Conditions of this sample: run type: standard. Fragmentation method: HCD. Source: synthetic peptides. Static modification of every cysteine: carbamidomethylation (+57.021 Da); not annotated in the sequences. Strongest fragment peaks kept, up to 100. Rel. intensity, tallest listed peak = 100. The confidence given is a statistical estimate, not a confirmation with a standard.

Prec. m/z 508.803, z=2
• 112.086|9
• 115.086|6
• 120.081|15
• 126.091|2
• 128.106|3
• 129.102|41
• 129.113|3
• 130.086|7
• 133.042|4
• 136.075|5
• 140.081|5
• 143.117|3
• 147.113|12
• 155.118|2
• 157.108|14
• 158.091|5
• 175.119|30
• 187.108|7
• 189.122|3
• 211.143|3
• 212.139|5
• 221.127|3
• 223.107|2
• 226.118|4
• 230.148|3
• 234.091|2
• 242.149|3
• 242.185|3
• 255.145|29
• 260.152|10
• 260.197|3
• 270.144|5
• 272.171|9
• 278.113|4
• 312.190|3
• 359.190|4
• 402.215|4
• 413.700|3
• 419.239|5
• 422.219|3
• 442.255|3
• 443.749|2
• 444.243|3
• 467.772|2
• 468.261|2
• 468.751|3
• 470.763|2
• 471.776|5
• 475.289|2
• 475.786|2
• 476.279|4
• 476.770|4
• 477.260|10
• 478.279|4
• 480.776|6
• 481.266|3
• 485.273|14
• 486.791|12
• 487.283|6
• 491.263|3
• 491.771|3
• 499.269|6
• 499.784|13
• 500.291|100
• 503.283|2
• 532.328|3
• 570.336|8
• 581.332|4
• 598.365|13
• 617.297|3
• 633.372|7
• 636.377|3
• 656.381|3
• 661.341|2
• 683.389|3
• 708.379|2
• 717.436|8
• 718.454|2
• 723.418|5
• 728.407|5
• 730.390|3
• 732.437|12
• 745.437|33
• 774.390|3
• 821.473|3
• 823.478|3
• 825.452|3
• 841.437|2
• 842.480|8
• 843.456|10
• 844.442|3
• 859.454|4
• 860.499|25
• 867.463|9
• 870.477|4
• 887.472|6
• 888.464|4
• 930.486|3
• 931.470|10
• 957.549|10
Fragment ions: 175.119 [y1 +R], 272.171 [y2 +P], 419.239 [y3 +F], 532.328 [y4 +L], 633.372 [y5 +T], 732.437 [y6 +V], 860.499 [y7 +Q], 598.365 [b5], 745.437 [b6 +F], 842.480 [b7 +P], 157.108 [y1-H2O], 158.091 [y1-NH3], 255.145 [y2-NH3], 402.215 [y3-NH3], 468.261 [b4-NH3], 581.332 [b5-NH3], 728.407 [b6-NH3], 825.452 [b7-NH3], 129.113 [a1], 717.436 [a6], 500.291 [prec-NH3++], 112.086 [Imm-R-NH3], 120.081 [Imm-F]
Putative IDs: {"RQVTLFPR": "99%"}
Mods: none
Chemical formula: C46H77N15O11
Backbone bonds with an ion: 7 of 7
Order not shown by the fragments: none